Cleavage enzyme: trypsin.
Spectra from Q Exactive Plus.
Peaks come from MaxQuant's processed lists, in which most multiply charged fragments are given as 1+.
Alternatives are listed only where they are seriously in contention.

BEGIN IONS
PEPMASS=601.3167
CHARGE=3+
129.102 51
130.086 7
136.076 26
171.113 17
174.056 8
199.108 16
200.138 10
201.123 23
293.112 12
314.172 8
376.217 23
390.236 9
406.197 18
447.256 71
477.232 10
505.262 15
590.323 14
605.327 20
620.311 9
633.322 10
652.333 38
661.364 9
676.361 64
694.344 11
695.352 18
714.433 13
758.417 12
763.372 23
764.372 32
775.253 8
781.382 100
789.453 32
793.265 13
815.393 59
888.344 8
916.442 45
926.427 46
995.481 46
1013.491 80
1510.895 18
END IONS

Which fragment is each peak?
y1-H2O (129.10); y1-NH3 (130.09); immonium Y (136.08); PT-CO internal (171.11); PT internal (199.11); b2 (200.14); YE internal (293.11); ELA internal (314.17); y3 (376.22); YEL internal (406.20); YELA internal (477.23); y4 (505.26); b5 (605.33); y5 (652.33); b6 (676.36); b7 (789.45); y6 (815.39); y7 (916.44); y8-H2O (995.48); y8 (1013.49)

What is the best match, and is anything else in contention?
  AKYELALPTYFETQK (confident, 99%)